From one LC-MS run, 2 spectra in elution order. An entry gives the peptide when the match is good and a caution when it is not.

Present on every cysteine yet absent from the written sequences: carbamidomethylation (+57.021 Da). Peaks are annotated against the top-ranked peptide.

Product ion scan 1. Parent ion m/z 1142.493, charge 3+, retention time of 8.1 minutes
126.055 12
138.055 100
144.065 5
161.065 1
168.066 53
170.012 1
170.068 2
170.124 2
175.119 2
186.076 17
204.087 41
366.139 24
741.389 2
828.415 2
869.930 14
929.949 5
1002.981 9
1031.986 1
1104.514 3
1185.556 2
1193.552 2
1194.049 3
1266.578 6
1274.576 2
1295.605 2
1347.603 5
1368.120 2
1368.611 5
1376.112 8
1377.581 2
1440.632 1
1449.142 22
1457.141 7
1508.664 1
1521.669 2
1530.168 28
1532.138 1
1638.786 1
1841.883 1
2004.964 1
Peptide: not identified

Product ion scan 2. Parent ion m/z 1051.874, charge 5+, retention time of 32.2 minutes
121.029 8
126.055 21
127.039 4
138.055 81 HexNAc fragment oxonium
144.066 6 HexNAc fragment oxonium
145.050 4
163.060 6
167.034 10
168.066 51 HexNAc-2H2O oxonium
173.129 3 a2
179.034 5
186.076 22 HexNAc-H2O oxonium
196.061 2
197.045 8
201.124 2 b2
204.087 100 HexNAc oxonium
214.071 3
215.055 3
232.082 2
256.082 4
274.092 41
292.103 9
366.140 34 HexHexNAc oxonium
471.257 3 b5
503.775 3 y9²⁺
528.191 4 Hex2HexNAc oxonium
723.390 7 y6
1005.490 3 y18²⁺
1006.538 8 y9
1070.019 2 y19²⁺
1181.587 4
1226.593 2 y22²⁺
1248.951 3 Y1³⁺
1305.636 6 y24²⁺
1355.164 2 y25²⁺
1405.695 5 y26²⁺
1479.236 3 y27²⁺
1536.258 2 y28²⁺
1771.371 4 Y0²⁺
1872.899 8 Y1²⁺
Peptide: SLGNVNFTVSAEALESQELCGTEVPSVPEHGRK carrying about 1712 Da of N-glycan of unsettled composition, taking the precursor as the M+2 isotope peak
Confidence: fairly high, 90%

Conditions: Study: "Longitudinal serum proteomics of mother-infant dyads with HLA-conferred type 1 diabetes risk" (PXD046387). The sample under study is from Homo sapiens. The sample: material: cord blood serum; clinical group: HLA-conferred type 1 diabetes risk; time: birth. The peptides result from digestion with trypsin. Tandem mass spectra were obtained on Q Exactive HF by means of HCD fragmentation.